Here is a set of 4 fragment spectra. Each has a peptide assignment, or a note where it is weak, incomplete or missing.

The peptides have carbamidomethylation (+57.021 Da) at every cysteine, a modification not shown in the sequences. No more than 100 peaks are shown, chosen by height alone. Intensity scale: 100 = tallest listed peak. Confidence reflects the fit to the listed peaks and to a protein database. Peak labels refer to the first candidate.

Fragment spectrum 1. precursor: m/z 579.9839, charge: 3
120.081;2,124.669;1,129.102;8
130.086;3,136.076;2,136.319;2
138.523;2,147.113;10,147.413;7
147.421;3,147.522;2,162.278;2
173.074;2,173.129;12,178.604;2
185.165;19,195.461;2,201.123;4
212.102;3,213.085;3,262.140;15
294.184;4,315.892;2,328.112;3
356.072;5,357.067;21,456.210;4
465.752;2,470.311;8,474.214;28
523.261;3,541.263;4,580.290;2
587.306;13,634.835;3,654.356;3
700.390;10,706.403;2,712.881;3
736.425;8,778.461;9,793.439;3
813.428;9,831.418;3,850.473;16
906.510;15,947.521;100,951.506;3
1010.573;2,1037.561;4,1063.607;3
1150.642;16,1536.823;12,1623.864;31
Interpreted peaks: 147.113 (y1); 262.140 (y2); 474.214 (y4); 587.306 (y5); 700.390 (y6); 831.418 (y7); 1536.823 (y13); 1623.864 (y14); 201.123 (b2); 470.311 (b4); 778.461 (b7); 906.510 (b8); 1037.561 (b9); 1150.642 (b10); 129.102 (y1-H2O); 130.086 (y1-NH3); 456.210 (y4-H2O); 813.428 (y7-H2O); 173.129 (a2); 212.102 (int PN); 328.112 (int PDD)
Peptide: LSLRPPNQMILPDDK at M+1
ID confidence: firm, 99%

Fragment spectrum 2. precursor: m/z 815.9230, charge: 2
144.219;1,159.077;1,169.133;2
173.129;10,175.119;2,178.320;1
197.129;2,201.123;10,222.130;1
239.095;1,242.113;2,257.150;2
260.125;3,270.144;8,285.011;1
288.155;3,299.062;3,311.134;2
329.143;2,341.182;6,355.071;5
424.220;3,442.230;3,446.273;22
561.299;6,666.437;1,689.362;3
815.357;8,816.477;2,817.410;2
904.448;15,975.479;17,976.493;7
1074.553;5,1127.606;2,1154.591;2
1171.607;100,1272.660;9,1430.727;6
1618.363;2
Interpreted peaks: 175.119 (y1); 446.273 (y4); 561.299 (y5); 689.362 (y6); 904.448 (y8); 975.479 (y9); 1074.553 (y10); 1171.607 (y11); 1272.660 (y12); 1430.727 (y14); 201.123 (b2); 288.155 (b3); 1154.591 (y11-NH3); 270.144 (b3-H2O); 341.182 (b4-H2O); 442.230 (b5-H2O); 173.129 (a2); 159.077 (int SA); 169.133 (int PV-CO); 197.129 (int PV); 242.113 (int SAT-H2O); 260.125 (int SAT)
Peptide: SLSATPVASQQN[+0.9840]GTLR
ID confidence: firm, 99%

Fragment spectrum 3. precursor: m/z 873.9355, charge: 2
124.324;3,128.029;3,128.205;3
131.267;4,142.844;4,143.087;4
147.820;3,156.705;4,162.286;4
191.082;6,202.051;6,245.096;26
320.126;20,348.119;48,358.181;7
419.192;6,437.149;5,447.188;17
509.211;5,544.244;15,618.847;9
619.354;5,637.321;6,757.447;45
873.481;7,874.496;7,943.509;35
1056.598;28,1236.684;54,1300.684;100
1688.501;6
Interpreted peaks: 757.447 (y7); 943.509 (y9); 1056.598 (y10); 1300.684 (y12); 348.119 (b2); 447.188 (b3); 544.244 (b4); 1236.684 (y12-CH4SO); 191.082 (a1); 320.126 (a2); 419.192 (a3); 245.096 (int PM[+15.9949]); 358.181 (int PM[+15.9949]L)
Peptide: W[+31.9898]EVPM[+15.9949]LGEPELASLK
ID confidence: speculative, 35%

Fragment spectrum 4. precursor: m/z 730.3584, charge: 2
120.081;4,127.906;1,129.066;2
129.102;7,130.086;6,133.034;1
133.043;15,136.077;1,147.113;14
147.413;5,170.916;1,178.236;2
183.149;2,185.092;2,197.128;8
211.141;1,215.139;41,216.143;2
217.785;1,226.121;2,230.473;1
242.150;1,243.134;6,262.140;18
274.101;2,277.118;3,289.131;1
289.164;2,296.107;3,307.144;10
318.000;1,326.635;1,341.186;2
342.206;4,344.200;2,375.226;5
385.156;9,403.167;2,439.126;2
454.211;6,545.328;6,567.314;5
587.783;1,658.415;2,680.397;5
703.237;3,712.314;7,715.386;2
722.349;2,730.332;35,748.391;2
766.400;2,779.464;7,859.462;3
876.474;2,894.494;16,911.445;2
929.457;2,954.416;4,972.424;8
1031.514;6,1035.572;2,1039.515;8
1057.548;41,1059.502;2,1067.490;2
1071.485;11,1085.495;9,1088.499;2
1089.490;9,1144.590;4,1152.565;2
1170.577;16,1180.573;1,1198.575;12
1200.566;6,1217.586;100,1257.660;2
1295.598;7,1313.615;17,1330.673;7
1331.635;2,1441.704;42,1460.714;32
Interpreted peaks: 147.113 (y1); 262.140 (y2); 375.226 (y3); 545.328 (y5); 658.415 (y6); 894.494 (y8); 1057.548 (y9); 1217.586 (y10); 1330.673 (y11); 243.134 (b2); 403.167 (b3); 703.237 (b5); 972.424 (b8); 1085.495 (b9); 1198.575 (b10); 1313.615 (b11); 129.102 (y1-H2O); 130.086 (y1-NH3); 876.474 (y8-H2O); 1200.566 (y10-NH3); 385.156 (b3-H2O); 1067.490 (b9-H2O); 1180.573 (b10-H2O); 1295.598 (b11-H2O); 215.139 (a2); 342.206 (int LLD); 133.043 (immonium C(cam)); 136.077 (immonium Y); 216.143 (a2 isotope)
Peptide: EICYDVLGLLDK with a sodium ion in place of a proton (+21.982 Da); the site is not settled
ID confidence: good, 90%

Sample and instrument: Organisms in this study: Spodoptera frugiperda and Trichoplusia ni. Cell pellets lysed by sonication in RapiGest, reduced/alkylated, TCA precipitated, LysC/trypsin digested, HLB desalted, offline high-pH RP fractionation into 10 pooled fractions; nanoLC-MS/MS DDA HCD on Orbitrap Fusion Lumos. Enzyme used for proteolysis: trypsin. Fragments with a clear isotope pattern were recalculated as singly charged ions.